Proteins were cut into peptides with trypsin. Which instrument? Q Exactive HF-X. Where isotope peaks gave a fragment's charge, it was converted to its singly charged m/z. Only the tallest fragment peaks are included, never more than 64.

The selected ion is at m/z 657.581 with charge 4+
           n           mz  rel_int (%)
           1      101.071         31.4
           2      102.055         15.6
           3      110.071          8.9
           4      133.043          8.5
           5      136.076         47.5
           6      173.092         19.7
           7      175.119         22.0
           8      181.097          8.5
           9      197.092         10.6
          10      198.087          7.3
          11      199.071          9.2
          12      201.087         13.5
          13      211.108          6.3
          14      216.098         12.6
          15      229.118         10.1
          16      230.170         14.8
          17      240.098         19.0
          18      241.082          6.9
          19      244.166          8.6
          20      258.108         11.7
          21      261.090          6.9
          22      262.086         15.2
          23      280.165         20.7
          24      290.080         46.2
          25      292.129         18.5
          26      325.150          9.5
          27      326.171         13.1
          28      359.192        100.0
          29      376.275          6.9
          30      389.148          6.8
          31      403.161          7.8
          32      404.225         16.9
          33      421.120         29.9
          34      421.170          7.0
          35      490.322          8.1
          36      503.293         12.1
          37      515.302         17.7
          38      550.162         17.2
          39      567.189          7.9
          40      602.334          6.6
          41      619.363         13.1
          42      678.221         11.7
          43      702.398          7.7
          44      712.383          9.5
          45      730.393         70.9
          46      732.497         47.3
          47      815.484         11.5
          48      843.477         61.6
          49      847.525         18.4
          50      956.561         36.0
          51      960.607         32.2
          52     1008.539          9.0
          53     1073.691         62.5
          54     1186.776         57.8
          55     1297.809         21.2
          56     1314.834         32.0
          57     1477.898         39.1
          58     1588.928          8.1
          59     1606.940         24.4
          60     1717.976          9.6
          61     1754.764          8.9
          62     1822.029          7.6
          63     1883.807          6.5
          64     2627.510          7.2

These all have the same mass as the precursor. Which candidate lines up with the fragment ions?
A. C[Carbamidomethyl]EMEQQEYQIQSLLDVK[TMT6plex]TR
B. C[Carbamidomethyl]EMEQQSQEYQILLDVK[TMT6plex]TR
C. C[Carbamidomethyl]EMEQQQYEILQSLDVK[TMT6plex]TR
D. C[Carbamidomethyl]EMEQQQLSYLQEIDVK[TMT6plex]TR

B - C[Carbamidomethyl]EMEQQSQEYQILLDVK[TMT6plex]TR. The b and y ion matches total 10 for A, 14 for B, 9 for C and 9 for D.

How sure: 99%
Assigned peaks:
101.071: immonium Q
102.055: immonium E
133.043: a1
136.076: immonium Y
175.119: y1
198.087: int(QS-H2O)
216.098: int(QS)
229.118: int(LD)
230.170: whole tag
240.098: int(EQ-H2O)
258.108: int(EQ)
261.090: int(EM)
262.086: a2
290.080: b2
292.129: int(YQ)
389.148: int(MEQ)
403.161: int(QEY-H2O)
421.120: b3
421.170: int(QEY)
550.162: b4
678.221: b5
732.497: y4
847.525: y5
960.607: y6
1073.691: y7
1186.776: y8
1297.809: y9-NH3
1314.834: y9
1477.898: y10
1588.928: y11-H2O
1606.940: y11
1717.976: y12-NH3
1822.029: y13